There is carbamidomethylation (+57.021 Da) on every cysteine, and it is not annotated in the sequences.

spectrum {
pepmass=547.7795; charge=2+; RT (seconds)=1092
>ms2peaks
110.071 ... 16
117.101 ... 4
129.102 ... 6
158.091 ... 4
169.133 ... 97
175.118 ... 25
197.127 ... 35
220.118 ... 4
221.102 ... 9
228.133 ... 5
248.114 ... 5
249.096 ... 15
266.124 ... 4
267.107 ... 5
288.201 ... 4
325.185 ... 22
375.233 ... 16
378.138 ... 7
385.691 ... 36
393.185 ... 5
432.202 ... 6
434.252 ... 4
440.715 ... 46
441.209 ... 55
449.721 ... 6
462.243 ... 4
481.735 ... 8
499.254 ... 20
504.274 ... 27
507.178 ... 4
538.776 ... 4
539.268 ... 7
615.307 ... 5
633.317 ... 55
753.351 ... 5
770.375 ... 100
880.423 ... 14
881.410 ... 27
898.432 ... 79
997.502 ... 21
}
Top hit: PVQHEESIR [0.99]
Modified residues: none; Formula: C46H75N15O16; Theoretical neutral mass: 1093.5516 Da; Share of listed intensity explained: 93%; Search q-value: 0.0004; Protein: Tight junction protein 2 (TJP2, Q9UDY2); Observed mass: 1093.544 Da; Specificity: one end was not made by the enzyme; Residues whose order the peaks leave open: none
Peak assignments: 175.12 y1 +R; 288.20 y2 +I; 375.23 y3 +S; 504.27 y4 +E; 633.32 y5 +E; 770.38 y6 +H; 385.69 y6^2; 898.43 y7 +Q; 449.72 y7^2; 997.50 y8 +V; 499.25 y8^2; 197.13 b2 +PV; 325.19 b3 +Q; 462.24 b4 +H; 158.09 y1-NH3; 615.31 y5-H2O; 753.35 y6-NH3; 880.42 y7-H2O; 881.41 y7-NH3; 440.72 y7-H2O^2; 441.21 y7-NH3^2; 169.13 a2; 434.25 a4; 538.78 parent-H2O^2; 539.27 parent-NH3^2; 228.13 VQ internal; 249.10 HE-H2O internal; 266.12 QH internal; 267.11 HE internal; 110.07 H immonium

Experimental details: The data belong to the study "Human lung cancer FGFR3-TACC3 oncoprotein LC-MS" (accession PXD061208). This one is from Homo sapiens. The study looks for interaction partners that may mediate oncogenesis driven by the FGFR3-TACC3 fusion in lung cancer. FLAG immunoprecipitates from A549 cells expressing FGFR3 or one of two FGFR3-TACC3 fusion variants (FTS, FTL) were analysed by label-free quantitative proteomics. Proteins were subjected to digestion with trypsin. The instrument in this experiment was Orbitrap Exploris 480; ions were fragmented by HCD.